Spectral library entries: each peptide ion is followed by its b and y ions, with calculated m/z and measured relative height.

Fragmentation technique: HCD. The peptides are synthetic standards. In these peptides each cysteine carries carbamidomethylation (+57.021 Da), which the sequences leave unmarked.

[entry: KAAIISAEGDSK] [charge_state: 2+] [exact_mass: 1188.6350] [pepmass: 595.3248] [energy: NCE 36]
- 147.113 (193) <y1>
- 200.139 (177) <b2>
- 234.145 (999) <y2>
- 271.176 (242) <b3>
- 349.172 (129) <y3>
- 384.261 (403) <b4>
- 406.193 (564) <y4>
- 497.345 (145) <b5>
- 535.236 (354) <y5>
- 584.377 (48) <b6>
- 606.273 (370) <y6>
- 655.414 (64) <b7>
- 693.305 (967) <y7>
- 784.456 (32) <b8>
- 806.389 (838) <y8>
- 919.473 (258) <y9>
- 956.505 (113) <b10>
- 990.510 (435) <y10>
- 1043.537 (48) <b11>
- 1061.547 (322) <y11>

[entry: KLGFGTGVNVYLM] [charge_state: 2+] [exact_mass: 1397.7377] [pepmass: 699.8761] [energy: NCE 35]
- 150.058 (675) <y1>
- 242.186 (81) <b2>
- 263.142 (999) <y2>
- 380.721 (54) <b8++>
- 426.206 (54) <y3>
- 437.743 (270) <b9++>
- 446.276 (54) <b4>
- 487.277 (270) <b10++>
- 503.298 (27) <b5>
- 568.809 (81) <b11++>
- 604.345 (81) <b6>
- 625.351 (54) <b12++>
- 661.367 (81) <b7>
- 760.435 (189) <b8>
- 874.478 (702) <b9>
- 973.547 (783) <b10>
- 1136.610 (459) <b11>
- 1249.694 (27) <b12>

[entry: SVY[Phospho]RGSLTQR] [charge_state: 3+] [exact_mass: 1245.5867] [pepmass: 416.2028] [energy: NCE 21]
- 187.108 (70) <b2>
- 259.158 (10) <y4++>
- 303.178 (20) <y2>
- 365.650 (30) <b6++>
- 404.225 (100) <y3>
- 409.236 (10) <y7++>
- 422.192 (10) <b7++>
- 517.309 (40) <y4>
- 530.750 (999) <y8++>
- 580.285 (110) <y9++>
- 730.292 (20) <b6>

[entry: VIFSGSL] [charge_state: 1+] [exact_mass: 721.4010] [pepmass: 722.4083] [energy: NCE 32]
- 132.102 (160) <y1>
- 213.160 (999) <b2>
- 219.134 (180) <y2>
- 276.155 (240) <y3>
- 360.228 (300) <b3>
- 363.187 (210) <y4>
- 510.256 (380) <y5>

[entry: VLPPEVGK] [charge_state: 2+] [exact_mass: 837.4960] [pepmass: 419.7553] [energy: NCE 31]
- 147.113 (20) <y1>
- 204.134 (50) <y2>
- 213.160 (140) <b2>
- 265.153 (80) <y5++>
- 303.203 (110) <y3>
- 313.679 (659) <y6++>
- 432.245 (50) <y4>
- 529.298 (490) <y5>
- 626.351 (999) <y6>
- 739.435 (10) <y7>

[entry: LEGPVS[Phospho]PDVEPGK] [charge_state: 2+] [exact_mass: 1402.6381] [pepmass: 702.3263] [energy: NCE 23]
- 147.113 (80) <y1>
- 243.134 (190) <b2>
- 301.187 (809) <y3>
- 430.230 (250) <y4>
- 496.277 (80) <b5>
- 529.298 (60) <y5>
- 552.752 (280) <y10++>
- 581.263 (999) <y11++>
- 644.325 (90) <y6>
- 645.784 (120) <y12++>
- 741.378 (210) <y7>
- 875.355 (40) <b8>
- 908.376 (170) <y8>
- 974.423 (90) <b9>
- 1103.466 (300) <b10>
- 1104.497 (170) <y10>
- 1161.519 (200) <y11>

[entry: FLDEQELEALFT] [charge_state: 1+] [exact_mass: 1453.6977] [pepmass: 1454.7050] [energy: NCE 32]
- 261.160 (490) <b2>
- 376.187 (809) <b3>
- 505.229 (579) <b4>
- 633.288 (490) <b5>
- 762.330 (999) <b6>
- 875.415 (430) <b7>
- 1004.457 (310) <b8>
- 1075.494 (400) <b9>
- 1188.578 (50) <b10>